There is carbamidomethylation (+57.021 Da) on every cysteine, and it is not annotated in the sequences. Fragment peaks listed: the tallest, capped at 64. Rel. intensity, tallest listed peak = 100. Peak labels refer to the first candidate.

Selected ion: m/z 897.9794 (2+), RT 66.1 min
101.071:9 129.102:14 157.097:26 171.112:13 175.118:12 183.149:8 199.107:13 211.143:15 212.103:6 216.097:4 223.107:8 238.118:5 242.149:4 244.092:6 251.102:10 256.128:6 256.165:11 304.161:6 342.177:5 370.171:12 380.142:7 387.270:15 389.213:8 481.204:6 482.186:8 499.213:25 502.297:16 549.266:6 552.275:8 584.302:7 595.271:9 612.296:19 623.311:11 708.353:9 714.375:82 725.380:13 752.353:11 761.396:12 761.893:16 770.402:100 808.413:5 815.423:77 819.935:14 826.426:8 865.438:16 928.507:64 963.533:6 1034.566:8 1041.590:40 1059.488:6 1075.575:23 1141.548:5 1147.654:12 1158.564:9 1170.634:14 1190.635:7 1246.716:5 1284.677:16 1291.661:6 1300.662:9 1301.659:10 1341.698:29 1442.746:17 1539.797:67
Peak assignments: 175.118: y1+ +R; 387.270: y3+ +IV; 502.297: y4+ +D; 714.375: y6+ +PD; 815.423: y7+ +T; 928.507: y8+ +L; 1041.590: y9+ +L; 1170.634: y10+ +E; 1284.677: y11+ +N; 1341.698: y12+ +G; 1442.746: y13+ +T; 1539.797: y14+ +P; 770.402: y14++; 819.935: y15++ +V; 157.097: b2+ +GV; 256.165: b3+ +V; 761.396: y14-H2O++; 761.893: y14-NH3++; 129.102: a2+; 171.112: int. PT-CO; 199.107: int. PT; 216.097: int. NE-CO; 238.118: int. PTG-H2O; 244.092: int. NE; 256.128: int. PTG; 370.171: int. PTGN; 499.213: int. PTGNE; 612.296: int. PTGNEL
ID: GVVPTGNELLTPDDIVR
Match confidence: confident
Mods: none
Theoretical neutral mass: 1793.9523 Da
Mass error: -4.5 ppm
Share of listed intensity explained: 71%
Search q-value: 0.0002
Protein: Glycogen [starch] synthase (LOC116286757, A0A6P8H1C4)
Measured neutral mass: 1793.944 Da
Stretches of unproven order: G1-V2, P12-D13, I15-V16
Apparently also in the isolation window: EKTGGTLEDQVIQTNPILEAYGNAK (3+), giving 389.213: y4+; 552.275: y5+; 623.311: y6+; 752.353: y7+; 865.438: y8+; 1059.488: b10+; 1075.575: y10+; 1158.564: b11+

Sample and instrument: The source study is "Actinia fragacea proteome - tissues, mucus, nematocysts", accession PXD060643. Organism(s): Actinia fragacea. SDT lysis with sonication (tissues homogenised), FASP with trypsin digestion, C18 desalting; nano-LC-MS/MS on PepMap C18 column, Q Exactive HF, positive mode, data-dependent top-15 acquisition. The sample: material: nematocysts; extract: SDT buffer protein extract, trypsin digest. Cleaved with trypsin. The instrument used was Q Exactive HF.